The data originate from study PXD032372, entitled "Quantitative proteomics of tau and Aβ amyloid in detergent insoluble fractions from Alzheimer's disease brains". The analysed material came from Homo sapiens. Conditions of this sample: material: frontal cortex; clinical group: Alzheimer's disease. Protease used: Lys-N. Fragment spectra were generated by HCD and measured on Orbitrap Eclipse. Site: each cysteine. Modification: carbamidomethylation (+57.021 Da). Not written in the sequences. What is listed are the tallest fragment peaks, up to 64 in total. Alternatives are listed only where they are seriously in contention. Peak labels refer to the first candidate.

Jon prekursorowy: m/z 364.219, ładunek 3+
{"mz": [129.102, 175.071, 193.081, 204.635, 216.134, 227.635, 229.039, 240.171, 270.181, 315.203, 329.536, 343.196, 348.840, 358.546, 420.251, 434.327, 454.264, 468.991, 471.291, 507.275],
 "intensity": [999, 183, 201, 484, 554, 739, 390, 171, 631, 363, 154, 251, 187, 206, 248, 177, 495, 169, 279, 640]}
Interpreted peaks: {"193.081": "y2", "507.275": "y5", "129.102": "b2^2", "471.291": "b4", "175.071": "y2-H2O", "240.171": "b2-NH3", "454.264": "b4-NH3", "227.635": "b4-NH3^2", "358.546": "p-NH3^3", "216.134": "internal SK", "315.203": "internal SKV", "343.196": "internal KVD"}
Rank 1: KKVDISKVSS (99%)
PTMs: none; Molecular formula: C47H87N13O16; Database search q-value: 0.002; Measured neutral mass: 1089.635 Da; Order taken from the database: V3-D4, S6-V8